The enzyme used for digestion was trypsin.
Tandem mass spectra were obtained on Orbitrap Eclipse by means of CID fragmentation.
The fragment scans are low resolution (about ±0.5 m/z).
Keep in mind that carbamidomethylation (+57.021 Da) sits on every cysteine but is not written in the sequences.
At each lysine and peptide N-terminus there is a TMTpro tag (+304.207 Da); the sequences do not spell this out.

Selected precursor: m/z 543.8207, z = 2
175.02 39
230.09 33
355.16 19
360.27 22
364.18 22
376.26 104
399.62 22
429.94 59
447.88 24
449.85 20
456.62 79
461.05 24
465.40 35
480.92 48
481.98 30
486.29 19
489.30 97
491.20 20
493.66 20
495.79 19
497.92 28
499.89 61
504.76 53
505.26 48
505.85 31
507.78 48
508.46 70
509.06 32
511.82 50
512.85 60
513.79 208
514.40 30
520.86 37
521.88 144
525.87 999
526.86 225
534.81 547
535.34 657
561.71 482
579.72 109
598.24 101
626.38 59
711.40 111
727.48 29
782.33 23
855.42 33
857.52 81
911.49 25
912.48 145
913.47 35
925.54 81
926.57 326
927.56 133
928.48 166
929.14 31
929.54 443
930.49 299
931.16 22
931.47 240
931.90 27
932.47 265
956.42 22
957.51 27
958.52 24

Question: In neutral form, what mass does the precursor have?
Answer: It comes to 1085.627 Da, via (m/z − 1.00728) × 2.

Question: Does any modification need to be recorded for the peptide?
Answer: No modification to report.

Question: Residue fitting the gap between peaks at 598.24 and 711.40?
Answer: The separation is 113.16, consistent with leucine or isoleucine (L/I) at residue mass 113.08.

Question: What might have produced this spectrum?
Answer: AIHTANR
P(correct): 0.99

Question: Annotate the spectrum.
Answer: y1 at 175.02; y3 at 360.27; b1 at 376.26; b2 at 489.30; p-18(2+) at 534.81; y5 at 598.24; b3 at 626.38; y6 at 711.40; b4 at 727.48; b6 at 912.48; b6+i at 913.47

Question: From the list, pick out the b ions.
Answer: b1, b2, b3, b4 and b6.

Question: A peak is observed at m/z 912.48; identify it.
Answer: The ion b6 gives the peak at m/z 912.48; it corresponds to the first 6 residues (AIHTAN), charge 1+.

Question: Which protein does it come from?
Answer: Anthranilate synthase component 1 (trpE, A0A291Q6D3), residues 485 to 491.